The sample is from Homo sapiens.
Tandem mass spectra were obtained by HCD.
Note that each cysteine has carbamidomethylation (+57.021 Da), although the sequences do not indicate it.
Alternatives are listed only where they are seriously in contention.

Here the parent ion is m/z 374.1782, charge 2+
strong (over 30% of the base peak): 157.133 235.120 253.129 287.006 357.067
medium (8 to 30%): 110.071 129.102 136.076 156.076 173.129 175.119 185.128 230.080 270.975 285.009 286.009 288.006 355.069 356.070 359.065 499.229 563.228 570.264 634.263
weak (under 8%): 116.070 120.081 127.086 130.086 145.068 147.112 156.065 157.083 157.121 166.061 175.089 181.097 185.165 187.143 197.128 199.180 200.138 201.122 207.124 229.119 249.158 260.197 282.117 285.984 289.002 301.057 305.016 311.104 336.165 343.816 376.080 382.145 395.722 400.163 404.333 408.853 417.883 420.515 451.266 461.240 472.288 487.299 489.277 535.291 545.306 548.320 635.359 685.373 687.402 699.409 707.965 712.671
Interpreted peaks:
156.076  y1 +H
253.129  y2 +P
400.163  y3 +M(+15.99)
563.228  y4 +Y
282.117  y4(2+)
634.263  y5 +A
185.128  b2 +LA
235.120  y2-H2O
336.165  y3-CH4SO
499.229  y4-CH4SO
570.264  y5-CH4SO
157.133  a2
382.145  int(AYM(+15.99))
110.071  H immonium
136.076  Y immonium
Putative peptide: LAYM(+15.99)PH (confidence 0.98)
Elemental formula: C34H50N8O9S
Error: -0.4 ppm
Protein match: UDP-N-acetylglucosamine--peptide N-acetylglucosaminyltransferase 110 kDa subunit (OGT, O15294)
Position in protein: 696-701
Measured neutral mass: 746.342 Da
Stretches of unproven order: none